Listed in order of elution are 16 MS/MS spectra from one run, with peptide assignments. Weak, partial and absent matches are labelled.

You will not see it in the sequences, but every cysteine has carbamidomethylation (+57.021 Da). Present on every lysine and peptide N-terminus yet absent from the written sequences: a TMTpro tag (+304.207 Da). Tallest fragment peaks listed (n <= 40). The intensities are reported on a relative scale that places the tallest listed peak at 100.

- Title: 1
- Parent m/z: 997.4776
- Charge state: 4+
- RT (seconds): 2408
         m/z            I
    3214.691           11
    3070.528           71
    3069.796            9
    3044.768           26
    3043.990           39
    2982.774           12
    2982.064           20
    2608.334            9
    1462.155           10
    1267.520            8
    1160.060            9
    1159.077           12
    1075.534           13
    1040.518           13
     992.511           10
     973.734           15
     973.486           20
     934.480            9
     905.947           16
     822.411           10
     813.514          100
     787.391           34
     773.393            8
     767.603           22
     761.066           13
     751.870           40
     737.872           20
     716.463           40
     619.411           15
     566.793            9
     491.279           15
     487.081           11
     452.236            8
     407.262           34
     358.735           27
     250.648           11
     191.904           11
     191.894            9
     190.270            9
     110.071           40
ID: AAQCSVATGASGHAPAS(+79.97)PDAQSSENQATHPPPAK (prob. 0.55)
Assigned peaks: 619.411 [y3]; 716.463 [y4]; 358.735 [y4^2]; 813.514 [y5]; 407.262 [y5^2]; 822.411 [b5]; 992.511 [b7]; 751.870 [b13^2]; 787.391 [b14^2]; 905.947 [b17-H3PO4^2]; 110.071 [imm(H)]

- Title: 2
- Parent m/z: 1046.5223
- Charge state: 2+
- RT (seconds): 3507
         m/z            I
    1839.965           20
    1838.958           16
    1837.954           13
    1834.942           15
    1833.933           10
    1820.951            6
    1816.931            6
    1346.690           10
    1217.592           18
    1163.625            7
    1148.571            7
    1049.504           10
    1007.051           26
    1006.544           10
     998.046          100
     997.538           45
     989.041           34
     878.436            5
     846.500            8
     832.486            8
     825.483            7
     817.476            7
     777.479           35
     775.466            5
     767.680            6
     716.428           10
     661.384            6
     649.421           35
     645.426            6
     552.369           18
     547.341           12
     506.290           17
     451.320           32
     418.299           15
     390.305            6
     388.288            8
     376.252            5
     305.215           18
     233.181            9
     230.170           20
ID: LENGCGNVS(+79.97)PQTK (prob. 0.99)
Elemental formula: C72[13C]14H145N20[15N]4O31PS; Monoisotopic mass: 2091.0317 Da; Error: -0.8 ppm; Residues the ladder does not order: G4-C5, G6-N7, P10-Q11
Assigned peaks: 451.320 [y1]; 552.369 [y2]; 777.479 [y4]; 418.299 [b1]; 547.341 [b2]; 661.384 [b3]; 878.436 [b5]; 1049.504 [b7]; 1148.571 [b8]; 846.500 [y5-H3PO4]; 1217.592 [b9-H3PO4]; 390.305 [a1]; 997.538 [precursor-H3PO4^2]; 305.215 [tag ion]; 998.046 [precursor-H3PO4^2 isotope]

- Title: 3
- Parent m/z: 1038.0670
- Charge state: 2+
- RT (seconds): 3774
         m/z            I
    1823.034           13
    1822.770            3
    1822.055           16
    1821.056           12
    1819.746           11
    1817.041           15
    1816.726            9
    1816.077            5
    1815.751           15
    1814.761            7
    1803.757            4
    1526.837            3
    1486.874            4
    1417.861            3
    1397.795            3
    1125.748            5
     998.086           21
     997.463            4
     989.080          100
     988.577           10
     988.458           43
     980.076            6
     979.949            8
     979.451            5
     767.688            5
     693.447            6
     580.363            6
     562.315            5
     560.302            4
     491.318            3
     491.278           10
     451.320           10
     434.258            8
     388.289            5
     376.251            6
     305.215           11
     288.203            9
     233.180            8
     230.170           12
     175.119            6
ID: ADS(+79.97)YEKLEK (prob. 0.99)
Elemental formula: C71[13C]21H151N14[15N]6O30P; Monoisotopic mass: 2074.1169 Da; Error: +1.2 ppm; Residues the ladder does not order: Y4-E5
Assigned peaks: 451.320 [y1]; 580.363 [y2]; 693.447 [y3]; 1125.748 [y4]; 1417.861 [y6]; 376.251 [b1]; 491.278 [b2]; 1486.874 [y7-H3PO4]; 560.302 [b3-H3PO4]; 1397.795 [b7-H3PO4]; 1526.837 [b8-H3PO4]; 989.080 [precursor-H3PO4^2]; 305.215 [tag ion]

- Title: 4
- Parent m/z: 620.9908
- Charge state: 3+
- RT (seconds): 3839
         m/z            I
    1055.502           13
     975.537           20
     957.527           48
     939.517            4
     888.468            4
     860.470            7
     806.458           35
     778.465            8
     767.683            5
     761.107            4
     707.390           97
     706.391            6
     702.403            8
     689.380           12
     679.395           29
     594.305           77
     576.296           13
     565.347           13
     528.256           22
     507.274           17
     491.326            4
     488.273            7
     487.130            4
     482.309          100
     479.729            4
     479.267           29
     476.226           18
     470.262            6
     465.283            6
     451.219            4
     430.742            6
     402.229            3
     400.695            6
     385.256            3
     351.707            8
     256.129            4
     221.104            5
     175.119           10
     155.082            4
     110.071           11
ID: SDSLVPGTHT(+79.97)PPIR (prob. 0.99)
Elemental formula: C72[13C]7H131N20[15N]2O27P; Monoisotopic mass: 1859.9467 Da; Error: +2.1 ppm; Residues the ladder does not order: S1-D2, H9-T10, P12-I13
Assigned peaks: 175.119 [y1]; 385.256 [y3]; 482.309 [y4]; 400.695 [y6^2]; 451.219 [y7^2]; 479.729 [y8^2]; 1055.502 [y9]; 528.256 [y9^2]; 507.274 [b2]; 594.305 [b3]; 707.390 [b4]; 806.458 [b5]; 465.283 [y4-NH3]; 565.347 [y5-H3PO4]; 702.403 [y6-H3PO4]; 351.707 [y6-H3PO4^2]; 402.229 [y7-H3PO4^2]; 860.470 [y8-H3PO4]; 430.742 [y8-H3PO4^2]; 957.527 [y9-H3PO4]; 479.267 [y9-H3PO4^2]; 576.296 [b3-H2O]; 689.380 [b4-H2O]; 679.395 [a4]; 778.465 [a5]; 155.082 [internal-PG]; 256.129 [internal-PGT]; 110.071 [imm(H)]

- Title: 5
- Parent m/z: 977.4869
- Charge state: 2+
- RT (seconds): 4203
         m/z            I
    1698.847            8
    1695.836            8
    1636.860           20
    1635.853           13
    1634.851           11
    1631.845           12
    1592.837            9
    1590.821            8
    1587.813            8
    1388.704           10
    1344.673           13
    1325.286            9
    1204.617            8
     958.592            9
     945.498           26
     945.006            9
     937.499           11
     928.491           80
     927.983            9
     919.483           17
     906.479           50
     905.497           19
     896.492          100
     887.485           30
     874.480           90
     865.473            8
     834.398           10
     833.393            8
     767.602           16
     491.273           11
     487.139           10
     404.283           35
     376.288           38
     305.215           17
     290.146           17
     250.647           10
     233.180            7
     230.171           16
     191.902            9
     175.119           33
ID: VM(+15.99)TVTAVTTTATS(+79.97)DR (prob. 0.30); else VM(+15.99)TVT(+79.97)AVTTTATSDR (prob. 0.20); else VM(+15.99)TVTAVT(+79.97)TTATSDR (prob. 0.15); else VM(+15.99)TVTAVTT(+79.97)TATSDR (prob. 0.05)
Assigned peaks for the first candidate: 175.119 [y1]; 290.146 [y2]; 404.283 [b1]; 834.398 [y8-H3PO4]; 1204.617 [y12-H3PO4]; 905.497 [b6-H2O]; 958.592 [b7-CH4SO]; 376.288 [a1]; 928.491 [precursor-H3PO4^2]; 305.215 [tag ion]

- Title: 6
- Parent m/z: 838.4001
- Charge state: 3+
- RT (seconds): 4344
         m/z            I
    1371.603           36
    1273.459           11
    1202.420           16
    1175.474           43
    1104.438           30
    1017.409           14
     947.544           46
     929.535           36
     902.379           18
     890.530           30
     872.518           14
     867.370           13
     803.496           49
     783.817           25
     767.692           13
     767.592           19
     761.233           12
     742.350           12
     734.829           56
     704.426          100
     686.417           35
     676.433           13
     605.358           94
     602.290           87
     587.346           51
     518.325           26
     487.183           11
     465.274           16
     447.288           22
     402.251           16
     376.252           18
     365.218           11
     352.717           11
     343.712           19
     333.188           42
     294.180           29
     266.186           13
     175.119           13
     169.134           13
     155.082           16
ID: AAASVVSGPPVASDCAS(+79.97)PGDSAR (prob. 0.99)
Elemental formula: C94[13C]7H167N28[15N]2O40PS; Monoisotopic mass: 2512.1590 Da; Error: +7.8 ppm; Residues the ladder does not order: P9-V11, S13-S17, P18-D20, S21-A22
Assigned peaks: 175.119 [y1]; 333.188 [y3]; 602.290 [y6]; 1202.420 [y11]; 1273.459 [y12]; 783.817 [y15^2]; 376.252 [b1]; 447.288 [b2]; 518.325 [b3]; 605.358 [b4]; 704.426 [b5]; 803.496 [b6]; 890.530 [b7]; 947.544 [b8]; 742.350 [y8-H3PO4]; 902.379 [y9-H3PO4]; 1017.409 [y10-H3PO4]; 1104.438 [y11-H3PO4]; 1175.474 [y12-H3PO4]; 1371.603 [y14-H3PO4]; 734.829 [y15-H3PO4^2]; 587.346 [b4-H2O]; 686.417 [b5-H2O]; 872.518 [b7-H2O]; 929.535 [b8-H2O]; 676.433 [a5]; 155.082 [internal-GP]; 294.180 [internal-PPV]; 365.218 [internal-PPVA]

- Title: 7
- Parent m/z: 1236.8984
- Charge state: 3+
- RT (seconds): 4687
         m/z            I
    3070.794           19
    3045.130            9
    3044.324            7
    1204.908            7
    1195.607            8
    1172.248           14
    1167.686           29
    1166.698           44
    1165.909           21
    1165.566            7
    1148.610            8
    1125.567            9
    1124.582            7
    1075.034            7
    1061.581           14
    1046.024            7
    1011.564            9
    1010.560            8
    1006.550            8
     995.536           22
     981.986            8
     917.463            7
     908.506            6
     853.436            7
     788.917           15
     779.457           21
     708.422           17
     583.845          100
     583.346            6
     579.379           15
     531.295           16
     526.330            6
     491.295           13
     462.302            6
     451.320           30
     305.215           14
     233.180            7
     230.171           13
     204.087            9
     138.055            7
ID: WKQDPS(+79.97)EDEQEQGTS(+79.97)AESEAEQK (prob. 0.70); else WKQDPS(+79.97)EDEQEQGT(+79.97)SAESEAEQK (prob. 0.25)
Assigned peaks for the first candidate: 451.320 [y1]; 579.379 [y2]; 708.422 [y3]; 779.457 [y4]; 908.506 [y5]; 995.536 [y6]; 1124.582 [y7]; 1195.607 [y8]; 491.295 [b1]; 462.302 [b2^2]; 526.330 [b3^2]; 583.845 [b4^2]; 788.917 [b8-H3PO4^2]; 853.436 [b9-H3PO4^2]; 917.463 [b10-H3PO4^2]; 981.986 [b11-H3PO4^2]; 1046.024 [b12-H3PO4^2]; 305.215 [tag ion]

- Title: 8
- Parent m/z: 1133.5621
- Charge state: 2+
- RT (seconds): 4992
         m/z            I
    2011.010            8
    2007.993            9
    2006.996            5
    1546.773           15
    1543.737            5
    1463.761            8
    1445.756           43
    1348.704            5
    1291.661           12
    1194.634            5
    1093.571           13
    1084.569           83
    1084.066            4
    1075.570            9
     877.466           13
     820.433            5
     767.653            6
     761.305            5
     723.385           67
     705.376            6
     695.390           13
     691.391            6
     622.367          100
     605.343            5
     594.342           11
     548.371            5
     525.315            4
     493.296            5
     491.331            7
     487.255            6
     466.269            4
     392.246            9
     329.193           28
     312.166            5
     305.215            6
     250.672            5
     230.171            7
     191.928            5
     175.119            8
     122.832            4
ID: STTEPGPPGYSVS(+79.97)PPVPGR (prob. 0.98)
Elemental formula: C91[13C]7H154N23[15N]2O34P; Monoisotopic mass: 2265.1003 Da; Error: +4.1 ppm; Residues the ladder does not order: P7-Y10, S11-S13, P15-V16, P17-G18
Assigned peaks: 175.119 [y1]; 329.193 [y3]; 525.315 [y5]; 622.367 [y6]; 1543.737 [y15]; 392.246 [b1]; 493.296 [b2]; 594.342 [b3]; 723.385 [b4]; 820.433 [b5]; 877.466 [b6]; 1291.661 [b10]; 312.166 [y3-NH3]; 605.343 [y6-NH3]; 691.391 [y7-H3PO4]; 1194.634 [y12-H3PO4]; 1348.704 [y14-H3PO4]; 1445.756 [y15-H3PO4]; 705.376 [b4-H2O]; 1546.773 [b13-H3PO4]; 695.390 [a4]; 1084.569 [precursor-H3PO4^2]; 305.215 [tag ion]

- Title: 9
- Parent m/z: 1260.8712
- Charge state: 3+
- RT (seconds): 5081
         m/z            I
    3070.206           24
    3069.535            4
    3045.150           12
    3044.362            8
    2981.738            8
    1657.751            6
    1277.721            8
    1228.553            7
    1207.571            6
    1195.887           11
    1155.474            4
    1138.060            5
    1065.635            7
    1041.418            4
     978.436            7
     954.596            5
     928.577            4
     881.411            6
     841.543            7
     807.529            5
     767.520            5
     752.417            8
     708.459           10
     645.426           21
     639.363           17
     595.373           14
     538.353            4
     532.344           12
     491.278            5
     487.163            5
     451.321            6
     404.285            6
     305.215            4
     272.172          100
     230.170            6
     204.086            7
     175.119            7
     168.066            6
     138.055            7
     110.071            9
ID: VQIPVSHPDPEPVS(+79.97)DNEDDS(+79.97)YDEEVHDPR (prob. 0.60); else VQIPVSHPDPEPVSDNEDDS(+79.97)Y(+79.97)DEEVHDPR (prob. 0.15); else VQIPVSHPDPEPVS(+79.97)DNEDDSY(+79.97)DEEVHDPR (prob. 0.10)
Assigned peaks for the first candidate: 175.119 [y1]; 272.172 [y2]; 881.411 [y7]; 404.285 [b1]; 532.344 [b2]; 645.426 [b3]; 841.543 [b5]; 928.577 [b6]; 1065.635 [b7]; 1277.721 [b9]; 639.363 [b9^2]; 752.417 [b11^2]; 978.436 [y8-H2O]; 110.071 [imm(H)]; 305.215 [tag ion]

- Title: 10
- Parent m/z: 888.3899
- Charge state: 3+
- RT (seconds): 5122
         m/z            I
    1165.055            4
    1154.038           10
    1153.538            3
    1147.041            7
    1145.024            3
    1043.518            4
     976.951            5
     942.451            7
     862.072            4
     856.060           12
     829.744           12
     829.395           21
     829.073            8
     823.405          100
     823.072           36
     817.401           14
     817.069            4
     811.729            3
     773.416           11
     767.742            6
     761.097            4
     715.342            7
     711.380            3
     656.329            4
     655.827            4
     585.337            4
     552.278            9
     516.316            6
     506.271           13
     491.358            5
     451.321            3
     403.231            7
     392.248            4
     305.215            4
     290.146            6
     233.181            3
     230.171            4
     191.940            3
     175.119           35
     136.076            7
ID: SCYNLTNPSDSGRGS(+79.97)S(+79.97)LLDR (prob. 0.35); else SCYNLTNPSDS(+79.97)GRGSS(+79.97)LLDR (prob. 0.30); else SCYNLTNPS(+79.97)DSGRGSS(+79.97)LLDR (prob. 0.25)
Assigned peaks for the first candidate: 175.119 [y1]; 290.146 [y2]; 403.231 [y3]; 516.316 [y4]; 392.248 [b1]; 552.278 [b2]; 715.342 [b3]; 1043.518 [b6]; 585.337 [y5-H3PO4]; 136.076 [imm(Y)]; 305.215 [tag ion]

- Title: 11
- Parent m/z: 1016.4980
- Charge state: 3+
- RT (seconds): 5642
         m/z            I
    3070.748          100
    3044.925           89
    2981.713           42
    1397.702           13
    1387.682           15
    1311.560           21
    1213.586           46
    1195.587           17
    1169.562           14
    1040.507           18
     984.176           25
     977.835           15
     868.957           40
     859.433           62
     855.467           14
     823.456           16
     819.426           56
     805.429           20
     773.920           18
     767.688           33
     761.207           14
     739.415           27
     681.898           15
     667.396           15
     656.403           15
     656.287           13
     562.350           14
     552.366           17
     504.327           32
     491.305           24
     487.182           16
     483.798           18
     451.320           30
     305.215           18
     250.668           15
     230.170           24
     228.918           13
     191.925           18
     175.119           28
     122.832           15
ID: VKGNPEEDCVPSTS(+79.97)PMEVLDR (prob. 0.80); else VKGNPEEDCVPST(+79.97)SPMEVLDR (prob. 0.05)
Assigned peaks for the first candidate: 175.119 [y1]; 859.433 [y7]; 1311.560 [y11]; 656.287 [y11^2]; 504.327 [b4^2]; 681.898 [b7^2]; 739.415 [b8^2]; 819.426 [b9^2]; 868.957 [b10^2]; 1213.586 [y11-H3PO4]; 305.215 [tag ion]

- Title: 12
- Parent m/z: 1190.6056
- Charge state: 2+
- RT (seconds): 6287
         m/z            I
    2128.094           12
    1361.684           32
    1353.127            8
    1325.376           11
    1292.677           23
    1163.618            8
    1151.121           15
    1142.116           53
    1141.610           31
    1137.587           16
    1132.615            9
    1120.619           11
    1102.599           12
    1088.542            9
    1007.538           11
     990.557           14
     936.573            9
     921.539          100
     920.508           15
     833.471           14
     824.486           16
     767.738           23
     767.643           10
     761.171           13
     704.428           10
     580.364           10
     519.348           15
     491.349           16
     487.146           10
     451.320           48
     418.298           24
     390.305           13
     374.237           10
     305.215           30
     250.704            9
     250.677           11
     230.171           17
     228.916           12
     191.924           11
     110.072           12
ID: LTGQESSLGDS(+79.97)PPFEK (prob. 0.99)
Elemental formula: C89[13C]14H165N20[15N]4O37P; Monoisotopic mass: 2379.1856 Da; Error: +4.6 ppm; Residues the ladder does not order: G3-Q4, G9-D10, P13-F14
Assigned peaks: 451.320 [y1]; 580.364 [y2]; 824.486 [y4]; 921.539 [y5]; 1088.542 [y6]; 418.298 [b1]; 519.348 [b2]; 704.428 [b4]; 833.471 [b5]; 920.508 [b6]; 1007.538 [b7]; 1120.619 [b8]; 1292.677 [b10]; 990.557 [y6-H3PO4]; 1361.684 [b11-H3PO4]; 390.305 [a1]; 491.349 [a2]; 1141.610 [precursor-H3PO4^2]; 305.215 [tag ion]; 1142.116 [precursor-H3PO4^2 isotope]

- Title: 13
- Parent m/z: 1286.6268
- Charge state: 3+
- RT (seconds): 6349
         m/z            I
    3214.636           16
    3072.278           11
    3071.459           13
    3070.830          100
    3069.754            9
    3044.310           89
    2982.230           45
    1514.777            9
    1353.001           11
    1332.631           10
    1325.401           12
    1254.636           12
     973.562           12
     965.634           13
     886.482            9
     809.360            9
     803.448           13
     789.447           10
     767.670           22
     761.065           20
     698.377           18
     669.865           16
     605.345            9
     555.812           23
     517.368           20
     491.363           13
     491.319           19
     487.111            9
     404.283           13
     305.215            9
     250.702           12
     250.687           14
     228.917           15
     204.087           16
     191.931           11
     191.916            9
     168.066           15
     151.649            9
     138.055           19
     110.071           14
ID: VIPTEEHVEGPLPS(+79.97)PVTNGTSPAQLNGGSVCSSR (prob. 0.80); else VIPTEEHVEGPLPSPVTNGTS(+79.97)PAQLNGGSVCSSR (prob. 0.05)
Assigned peaks for the first candidate: 809.360 [y8]; 1332.631 [y13]; 404.283 [b1]; 517.368 [b2]; 973.562 [b6]; 555.812 [b7^2]; 605.345 [b8^2]; 669.865 [b9^2]; 698.377 [b10^2]; 803.448 [b12^2]; 886.482 [b14-H3PO4^2]; 1254.636 [b21-H2O^2]; 110.071 [imm(H)]; 305.215 [tag ion]

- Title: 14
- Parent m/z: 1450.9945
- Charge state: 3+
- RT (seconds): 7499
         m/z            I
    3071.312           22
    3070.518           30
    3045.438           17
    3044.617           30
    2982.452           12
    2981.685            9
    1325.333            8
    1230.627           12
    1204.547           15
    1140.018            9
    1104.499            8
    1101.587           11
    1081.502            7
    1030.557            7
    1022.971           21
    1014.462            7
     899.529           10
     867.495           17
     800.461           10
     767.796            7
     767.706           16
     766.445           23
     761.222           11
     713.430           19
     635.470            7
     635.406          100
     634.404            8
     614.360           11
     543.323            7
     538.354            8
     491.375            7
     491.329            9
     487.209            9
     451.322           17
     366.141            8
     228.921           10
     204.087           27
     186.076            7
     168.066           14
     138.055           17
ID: THAVSVSDEIS(+79.97)GDETDDYAEIIDEEDTYTMPSK (prob. 0.70); else THAVSVSDEISGDET(+79.97)DDYAEIIDEEDTYTMPSK (prob. 0.25)
Assigned peaks for the first candidate: 451.322 [y1]; 538.354 [y2]; 635.406 [y3]; 766.445 [y4]; 867.495 [y5]; 1030.557 [y6]; 543.323 [b2]; 614.360 [b3]; 713.430 [b4]; 800.461 [b5]; 899.529 [b6]; 1101.587 [b8]; 1230.627 [b9]; 1022.971 [b17-H3PO4^2]; 1104.499 [b18-H3PO4^2]; 1140.018 [b19-H3PO4^2]; 1204.547 [b20-H3PO4^2]

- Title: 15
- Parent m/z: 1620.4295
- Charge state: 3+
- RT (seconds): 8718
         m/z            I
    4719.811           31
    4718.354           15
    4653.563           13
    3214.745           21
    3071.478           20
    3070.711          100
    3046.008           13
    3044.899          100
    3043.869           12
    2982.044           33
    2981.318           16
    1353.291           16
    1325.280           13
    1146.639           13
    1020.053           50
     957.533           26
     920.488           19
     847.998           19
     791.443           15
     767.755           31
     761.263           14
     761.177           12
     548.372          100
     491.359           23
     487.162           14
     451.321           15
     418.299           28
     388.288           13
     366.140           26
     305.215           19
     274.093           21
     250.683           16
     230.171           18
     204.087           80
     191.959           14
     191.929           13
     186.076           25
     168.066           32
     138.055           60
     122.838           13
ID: LGCGVELIKDTEDPDDEGEGEDGLSITPSS(+79.97)PEGGS(+79.97)PK (prob. 0.30); else LGCGVELIKDTEDPDDEGEGEDGLSIT(+79.97)PSSPEGGS(+79.97)PK (prob. 0.15); else LGCGVELIKDTEDPDDEGEGEDGLS(+79.97)ITPSSPEGGS(+79.97)PK (prob. 0.05); else LGCGVELIKDTEDPDDEGEGEDGLSITPS(+79.97)SPEGGS(+79.97)PK (prob. 0.05)
Assigned peaks for the first candidate: 451.321 [y1]; 548.372 [y2]; 418.299 [b1]; 791.443 [b5]; 920.488 [b6]; 1020.053 [b13^2]; 957.533 [y7-H3PO4]; 305.215 [tag ion]

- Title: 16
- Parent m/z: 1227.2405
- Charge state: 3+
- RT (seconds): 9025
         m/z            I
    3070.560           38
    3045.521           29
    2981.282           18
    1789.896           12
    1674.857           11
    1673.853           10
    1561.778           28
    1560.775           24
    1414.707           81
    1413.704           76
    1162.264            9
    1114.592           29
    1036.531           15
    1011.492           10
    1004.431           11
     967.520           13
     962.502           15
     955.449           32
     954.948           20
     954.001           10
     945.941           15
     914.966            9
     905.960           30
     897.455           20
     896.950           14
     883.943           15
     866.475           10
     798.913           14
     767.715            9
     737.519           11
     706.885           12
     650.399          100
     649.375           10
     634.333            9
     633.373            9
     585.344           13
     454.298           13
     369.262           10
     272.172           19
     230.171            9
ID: KTS(+79.97)FDQDS(+79.97)DVDIFPSDFTSEPPALPR (prob. 0.80); else KT(+79.97)SFDQDS(+79.97)DVDIFPSDFTSEPPALPR (prob. 0.20)
Assigned peaks for the first candidate: 272.172 [y2]; 650.399 [y6]; 866.475 [y8]; 967.520 [y9]; 1114.592 [y10]; 1413.704 [y13]; 1560.775 [y14]; 1673.853 [y15]; 737.519 [b1]; 369.262 [b1^2]; 634.333 [b5^2]; 633.373 [y6-NH3]; 454.298 [b3-H3PO4^2]; 585.344 [b5-H3PO4^2]; 649.375 [b6-H3PO4^2]; 706.885 [b7-H3PO4^2]; 954.948 [b11-H3PO4^2]; 1011.492 [b12-H3PO4^2]; 955.449 [b11-H3PO4^2 isotope]; 1414.707 [y13 isotope]; 1561.778 [y14 isotope]; 1674.857 [y15 isotope]

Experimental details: The sample was obtained from Mus musculus. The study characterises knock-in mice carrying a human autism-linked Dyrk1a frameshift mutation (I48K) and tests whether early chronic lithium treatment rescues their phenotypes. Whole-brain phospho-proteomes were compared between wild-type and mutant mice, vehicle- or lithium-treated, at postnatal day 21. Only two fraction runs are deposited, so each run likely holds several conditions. Experimental condition: material: whole brain; time: postnatal day 21; extract: phosphopeptide immunoaffinity enrichment. Proteins were digested with trypsin. Fragmentation was carried out by HCD, with Orbitrap Fusion as the instrument.